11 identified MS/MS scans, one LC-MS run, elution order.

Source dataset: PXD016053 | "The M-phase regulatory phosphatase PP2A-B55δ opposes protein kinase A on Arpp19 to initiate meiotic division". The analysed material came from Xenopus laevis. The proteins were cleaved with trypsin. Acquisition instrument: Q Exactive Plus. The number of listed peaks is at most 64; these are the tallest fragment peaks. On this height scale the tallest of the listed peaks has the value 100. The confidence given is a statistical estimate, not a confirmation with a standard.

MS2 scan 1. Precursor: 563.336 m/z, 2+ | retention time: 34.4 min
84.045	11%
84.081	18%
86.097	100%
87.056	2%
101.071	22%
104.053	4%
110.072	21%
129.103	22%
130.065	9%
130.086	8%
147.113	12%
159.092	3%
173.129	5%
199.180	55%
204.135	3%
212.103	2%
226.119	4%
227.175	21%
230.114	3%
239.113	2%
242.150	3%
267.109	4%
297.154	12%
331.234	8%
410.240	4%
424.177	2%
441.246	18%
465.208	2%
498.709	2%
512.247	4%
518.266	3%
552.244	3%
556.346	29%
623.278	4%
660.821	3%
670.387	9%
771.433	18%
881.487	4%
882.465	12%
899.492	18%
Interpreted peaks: 147.113 (y1) | 331.234 (y3) | 556.346 (y5) | 670.387 (y6) | 771.433 (y7) | 899.492 (y8) | 227.175 (b2) | 129.103 (y1-H2O) | 130.086 (y1-NH3) | 881.487 (y8-H2O) | 882.465 (y8-NH3) | 441.246 (y8-H2O++) | 199.180 (a2) | 212.103 (int NP) | 226.119 (int PQ) | 230.114 (int QT) | 242.150 (int LQ) | 297.154 (int PQA) | 410.240 (int PQAI) | 84.045 (imm Q-NH3) | 84.081 (imm K-NH3) | 86.097 (imm L/I) | 87.056 (imm N) | 101.071 (imm Q)
ID: LLQTNPQAIK - secure
Modified residues: none
Calculated mass: 1124.6554 Da
Share of listed intensity explained: 85%
Cleavages seen: 6 of 9
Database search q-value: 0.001

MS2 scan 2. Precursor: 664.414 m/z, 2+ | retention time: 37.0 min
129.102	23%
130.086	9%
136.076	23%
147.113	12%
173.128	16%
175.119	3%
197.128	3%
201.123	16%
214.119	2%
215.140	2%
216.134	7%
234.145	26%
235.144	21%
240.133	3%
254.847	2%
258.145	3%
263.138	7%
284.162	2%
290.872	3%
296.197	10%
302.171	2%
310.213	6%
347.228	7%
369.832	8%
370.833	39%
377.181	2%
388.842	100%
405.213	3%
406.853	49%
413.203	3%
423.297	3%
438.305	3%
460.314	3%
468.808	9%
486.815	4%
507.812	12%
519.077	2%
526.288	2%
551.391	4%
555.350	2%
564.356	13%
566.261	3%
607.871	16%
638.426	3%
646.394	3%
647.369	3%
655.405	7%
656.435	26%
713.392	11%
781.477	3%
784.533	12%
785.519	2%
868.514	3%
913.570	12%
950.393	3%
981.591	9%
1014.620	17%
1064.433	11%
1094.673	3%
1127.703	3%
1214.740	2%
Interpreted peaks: 147.113 (y1) | 234.145 (y2) | 347.228 (y3) | 460.314 (y4) | 656.435 (y6) | 784.533 (y7) | 913.570 (y8) | 1014.620 (y9) | 507.812 (y9++) | 1127.703 (y10) | 564.356 (y10++) | 1214.740 (y11) | 607.871 (y11++) | 201.123 (b2) | 868.514 (b8) | 981.591 (b9) | 1094.673 (b10) | 129.102 (y1-H2O) | 130.086 (y1-NH3) | 216.134 (y2-H2O) | 638.426 (y6-H2O) | 555.350 (y10-H2O++) | 296.197 (b3-H2O) | 526.288 (b5-H2O) | 173.128 (a2) | 655.405 (precursor-H2O++) | 197.128 (int PV) | 215.140 (int LT) | 240.133 (int EK-H2O) | 258.145 (int EK) | 284.162 (int SLT-H2O) | 302.171 (int SLT) | 310.213 (int PVL) | 423.297 (int PVLL) | 438.305 (int KPVL)
ID: LSLTEKPVLLSK - secure
Modified residues: none
Calculated mass: 1326.8123 Da
Share of listed intensity explained: 48%
Cleavages seen: 10 of 11
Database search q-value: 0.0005
Protein: Hypoxia up-regulated protein 1 (hyou1.L, A0A1L8FLI2)
Taxon: Xenopus laevis

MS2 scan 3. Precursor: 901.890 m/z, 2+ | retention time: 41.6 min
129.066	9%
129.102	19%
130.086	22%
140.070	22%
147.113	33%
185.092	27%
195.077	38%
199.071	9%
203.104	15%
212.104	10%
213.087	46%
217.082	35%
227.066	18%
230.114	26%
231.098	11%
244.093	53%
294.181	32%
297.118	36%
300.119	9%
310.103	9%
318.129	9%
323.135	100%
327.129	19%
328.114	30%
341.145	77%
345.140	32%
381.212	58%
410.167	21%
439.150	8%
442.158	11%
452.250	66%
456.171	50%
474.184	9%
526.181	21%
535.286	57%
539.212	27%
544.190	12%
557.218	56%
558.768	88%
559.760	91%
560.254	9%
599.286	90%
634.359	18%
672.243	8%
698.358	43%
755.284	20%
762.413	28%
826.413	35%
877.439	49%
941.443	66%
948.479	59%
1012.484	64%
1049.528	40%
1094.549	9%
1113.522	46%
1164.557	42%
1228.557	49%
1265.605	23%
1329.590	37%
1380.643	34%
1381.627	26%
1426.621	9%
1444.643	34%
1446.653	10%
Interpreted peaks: 147.113 (y1) | 294.181 (y2) | 381.212 (y3) | 452.250 (y4) | 599.286 (y5) | 698.358 (y6) | 826.413 (y7) | 941.443 (y8) | 1012.484 (y9) | 1113.522 (y10) | 1228.557 (y11) | 1329.590 (y12) | 1444.643 (y13) | 231.098 (b2) | 474.184 (b4) | 129.102 (y1-H2O) | 130.086 (y1-NH3) | 535.286 (y5-CH4SO) | 634.359 (y6-CH4SO) | 762.413 (y7-CH4SO) | 877.439 (y8-CH4SO) | 948.479 (y9-CH4SO) | 1049.528 (y10-CH4SO) | 1164.557 (y11-CH4SO) | 1265.605 (y12-CH4SO) | 1426.621 (y13-H2O) | 213.087 (b2-H2O) | 341.145 (b3-H2O) | 456.171 (b4-H2O) | 557.218 (b5-H2O) | 672.243 (b6-H2O) | 203.104 (a2) | 199.071 (int DT-H2O) | 212.104 (int TQ-H2O) | 217.082 (int DT) | 230.114 (int TQ) | 244.093 (int QD) | 300.119 (int TDT-H2O) | 318.129 (int TDT) | 327.129 (int TQD-H2O) | 345.140 (int TQD)
ID: ETQDTDTADQVM(+15.99)ASFK - secure
Modified residues: oxidation on M12
Calculated mass: 1801.7676 Da
Share of listed intensity explained: 69%
Cleavages seen: 14 of 15
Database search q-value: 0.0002

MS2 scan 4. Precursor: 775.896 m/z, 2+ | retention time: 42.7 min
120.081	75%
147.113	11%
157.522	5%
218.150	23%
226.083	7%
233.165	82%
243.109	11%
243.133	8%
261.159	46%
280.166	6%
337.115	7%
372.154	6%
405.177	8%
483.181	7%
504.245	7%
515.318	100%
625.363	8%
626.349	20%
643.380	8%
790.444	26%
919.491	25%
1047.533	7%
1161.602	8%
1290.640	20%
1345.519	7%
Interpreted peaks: 147.113 (y1) | 218.150 (y2) | 515.318 (y5) | 643.380 (y6) | 790.444 (y7) | 919.491 (y8) | 1047.533 (y9) | 1161.602 (y10) | 1290.640 (y11) | 261.159 (b2) | 504.245 (b4) | 625.363 (y6-H2O) | 626.349 (y6-NH3) | 233.165 (a2) | 243.109 (int NQ) | 243.133 (int LE) | 372.154 (int ENQ) | 405.177 (int QEF) | 120.081 (imm F)
ID: FLENQEFQPSIAK - secure
Modified residues: none
Calculated mass: 1549.7777 Da
Share of listed intensity explained: 93%
Cleavages seen: 9 of 12
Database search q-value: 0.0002

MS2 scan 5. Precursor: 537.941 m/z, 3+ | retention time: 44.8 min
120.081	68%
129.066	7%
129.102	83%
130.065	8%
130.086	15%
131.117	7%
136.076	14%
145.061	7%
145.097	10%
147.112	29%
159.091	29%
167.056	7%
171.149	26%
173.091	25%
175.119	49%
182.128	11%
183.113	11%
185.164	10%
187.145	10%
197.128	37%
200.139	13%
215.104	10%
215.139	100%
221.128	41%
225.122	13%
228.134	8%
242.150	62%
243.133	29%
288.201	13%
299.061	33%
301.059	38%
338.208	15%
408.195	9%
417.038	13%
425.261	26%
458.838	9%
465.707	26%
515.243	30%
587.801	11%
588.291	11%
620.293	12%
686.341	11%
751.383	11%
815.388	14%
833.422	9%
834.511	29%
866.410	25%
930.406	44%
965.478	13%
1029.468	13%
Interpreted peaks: 175.119 (y1) | 288.201 (y2) | 425.261 (y3) | 686.341 (y5) | 815.388 (y6) | 408.195 (y6++) | 930.406 (y7) | 465.707 (y7++) | 1029.468 (y8) | 515.243 (y8++) | 243.133 (b2) | 751.383 (y6-CH4SO) | 866.410 (y7-CH4SO) | 965.478 (y8-CH4SO) | 620.293 (y10-NH3++) | 225.122 (b2-H2O) | 338.208 (b3-H2O) | 215.139 (a2)
ID: ELLQVVDENM(+15.99)HLR - secure
Modified residues: oxidation on M10
Calculated mass: 1610.8086 Da
Share of listed intensity explained: 39%
Cleavages seen: 8 of 12
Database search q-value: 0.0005

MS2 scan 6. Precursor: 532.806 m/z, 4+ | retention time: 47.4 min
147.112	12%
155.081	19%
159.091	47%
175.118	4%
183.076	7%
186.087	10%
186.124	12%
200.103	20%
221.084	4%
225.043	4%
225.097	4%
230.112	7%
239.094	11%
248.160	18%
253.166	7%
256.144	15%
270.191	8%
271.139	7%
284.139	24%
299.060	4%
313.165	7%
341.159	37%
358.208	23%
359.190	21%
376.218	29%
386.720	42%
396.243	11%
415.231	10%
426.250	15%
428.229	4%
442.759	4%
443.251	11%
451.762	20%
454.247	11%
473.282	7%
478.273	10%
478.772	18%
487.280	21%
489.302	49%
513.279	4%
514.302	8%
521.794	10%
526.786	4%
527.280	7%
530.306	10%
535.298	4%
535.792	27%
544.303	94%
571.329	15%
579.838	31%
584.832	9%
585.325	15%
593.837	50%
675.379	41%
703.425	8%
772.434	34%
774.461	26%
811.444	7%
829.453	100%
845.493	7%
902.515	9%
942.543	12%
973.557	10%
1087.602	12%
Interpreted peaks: 147.112 (y1) | 248.160 (y2) | 376.218 (y3) | 489.302 (y4) | 675.379 (y5) | 772.434 (y6) | 386.720 (y6++) | 829.453 (y7) | 415.231 (y7++) | 942.543 (y8) | 270.191 (b2) | 703.425 (b6) | 774.461 (b7) | 902.515 (b8) | 451.762 (b8++) | 973.557 (b9) | 487.280 (b9++) | 1087.602 (b10) | 544.303 (b10++) | 593.837 (b11++) | 358.208 (y3-H2O) | 359.190 (y3-NH3) | 811.444 (y7-H2O) | 253.166 (b2-NH3) | 442.759 (b8-H2O++) | 443.251 (b8-NH3++) | 478.273 (b9-H2O++) | 478.772 (b9-NH3++) | 535.298 (b10-H2O++) | 535.792 (b10-NH3++) | 584.832 (b11-H2O++) | 585.325 (b11-NH3++) | 155.081 (int GP) | 186.087 (int AN) | 200.103 (int AQ) | 230.112 (int QT) | 256.144 (int PW-CO) | 271.139 (int AAQ) | 284.139 (int PW) | 341.159 (int GPW) | 428.229 (int WIQ) | 454.247 (int IGPW) | 159.091 (imm W)
ID: LRKSFAAQANVIGPWIQTK - secure
Modified residues: none
Calculated mass: 2127.1953 Da
Share of listed intensity explained: 84%
Cleavages seen: 14 of 18
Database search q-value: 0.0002

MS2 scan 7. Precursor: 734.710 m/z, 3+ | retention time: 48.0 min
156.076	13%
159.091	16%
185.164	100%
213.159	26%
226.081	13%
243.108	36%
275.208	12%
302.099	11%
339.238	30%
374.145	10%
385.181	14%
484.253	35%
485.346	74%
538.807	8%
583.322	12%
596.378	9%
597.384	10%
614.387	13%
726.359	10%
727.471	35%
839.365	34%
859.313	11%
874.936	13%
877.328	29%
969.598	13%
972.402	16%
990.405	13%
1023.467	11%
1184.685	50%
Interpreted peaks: 275.208 (y2) | 485.346 (y4) | 614.387 (y5) | 727.471 (y6) | 969.598 (y8) | 1184.685 (y11) | 213.159 (b2) | 596.378 (y5-H2O) | 185.164 (a2) | 243.108 (int NQ) | 302.099 (int DAD) | 339.238 (int PLK)
ID: LVNQMDADMGGTEILEPLKK - probable
Modified residues: none
Calculated mass: 2201.1072 Da
Share of listed intensity explained: 60%
Cleavages seen: 7 of 19
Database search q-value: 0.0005
Protein: MGC83495 protein (vwa5a.2.L, Q6IND5)
Taxon: Xenopus laevis

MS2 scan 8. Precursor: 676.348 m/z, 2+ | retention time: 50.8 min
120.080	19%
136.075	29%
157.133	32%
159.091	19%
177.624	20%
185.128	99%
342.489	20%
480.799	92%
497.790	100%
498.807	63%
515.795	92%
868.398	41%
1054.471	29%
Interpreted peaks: 868.398 (y7) | 1054.471 (y8) | 185.128 (b2) | 157.133 (a2) | 120.080 (imm F) | 159.091 (imm W)
ID: IAIWTTEFENK - probable
Modified residues: none
Calculated mass: 1350.6820 Da
Share of listed intensity explained: 37%
Cleavages seen: 3 of 10
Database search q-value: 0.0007

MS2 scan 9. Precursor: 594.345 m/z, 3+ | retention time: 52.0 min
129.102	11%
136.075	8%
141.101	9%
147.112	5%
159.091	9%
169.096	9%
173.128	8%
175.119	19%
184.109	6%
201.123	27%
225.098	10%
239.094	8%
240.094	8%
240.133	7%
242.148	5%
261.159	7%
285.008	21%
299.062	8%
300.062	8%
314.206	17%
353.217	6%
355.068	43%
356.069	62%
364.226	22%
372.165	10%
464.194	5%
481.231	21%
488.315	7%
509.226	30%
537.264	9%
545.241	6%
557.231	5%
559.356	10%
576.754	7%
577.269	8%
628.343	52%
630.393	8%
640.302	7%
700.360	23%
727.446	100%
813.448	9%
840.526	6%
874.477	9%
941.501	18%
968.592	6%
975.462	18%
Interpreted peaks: 175.119 (y1) | 488.315 (y4) | 559.356 (y5) | 630.393 (y6) | 727.446 (y7) | 364.226 (y7++) | 840.526 (y8) | 968.592 (y9) | 700.360 (b6) | 813.448 (b7) | 941.501 (b8) | 240.133 (int PAA) | 314.206 (int LLS) | 353.217 (int LPAA)
ID: KTVEQNIQLPAALLSR - secure
Modified residues: none
Calculated mass: 1780.0207 Da
Share of listed intensity explained: 36%
Cleavages seen: 8 of 15
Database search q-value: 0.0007

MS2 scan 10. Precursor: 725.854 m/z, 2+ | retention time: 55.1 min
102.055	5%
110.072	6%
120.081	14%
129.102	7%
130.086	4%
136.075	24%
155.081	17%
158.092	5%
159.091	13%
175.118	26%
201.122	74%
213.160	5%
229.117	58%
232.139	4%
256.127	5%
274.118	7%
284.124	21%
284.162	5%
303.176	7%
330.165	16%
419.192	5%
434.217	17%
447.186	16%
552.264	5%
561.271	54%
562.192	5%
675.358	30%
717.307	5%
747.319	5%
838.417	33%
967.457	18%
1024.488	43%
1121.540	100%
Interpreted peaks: 175.118 (y1) | 232.139 (y2) | 303.176 (y3) | 434.217 (y4) | 675.358 (y6) | 838.417 (y7) | 967.457 (y8) | 1024.488 (y9) | 1121.540 (y10) | 561.271 (y10++) | 229.117 (b2) | 330.165 (b3) | 158.092 (y1-NH3) | 552.264 (y10-H2O++) | 201.122 (a2) | 155.081 (int PG) | 256.127 (int TPG) | 284.124 (int PGE) | 447.186 (int PGEY) | 102.055 (imm E) | 136.075 (imm Y)
ID: DLTPGEYIQMAGR - secure
Modified residues: none
Calculated mass: 1449.6922 Da
Share of listed intensity explained: 88%
Cleavages seen: 10 of 12
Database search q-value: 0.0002

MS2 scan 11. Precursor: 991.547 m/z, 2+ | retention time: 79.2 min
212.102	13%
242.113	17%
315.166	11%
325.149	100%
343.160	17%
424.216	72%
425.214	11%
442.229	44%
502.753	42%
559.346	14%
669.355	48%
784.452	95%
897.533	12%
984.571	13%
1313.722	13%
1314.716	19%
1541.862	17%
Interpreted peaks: 559.346 (y5) | 784.452 (y7) | 897.533 (y8) | 984.571 (y9) | 1313.722 (y12) | 242.113 (b2) | 343.160 (b3) | 442.229 (b4) | 669.355 (b6) | 325.149 (b3-H2O) | 424.216 (b4-H2O) | 315.166 (a3) | 1314.716 (y12 13C)
ID: (+42.01)-AQTVNITDLSLPQLEGLK - probable
Modified residues: acetylation on the N-terminus
Calculated mass: 1981.0732 Da
Share of listed intensity explained: 85%
Cleavages seen: 8 of 17
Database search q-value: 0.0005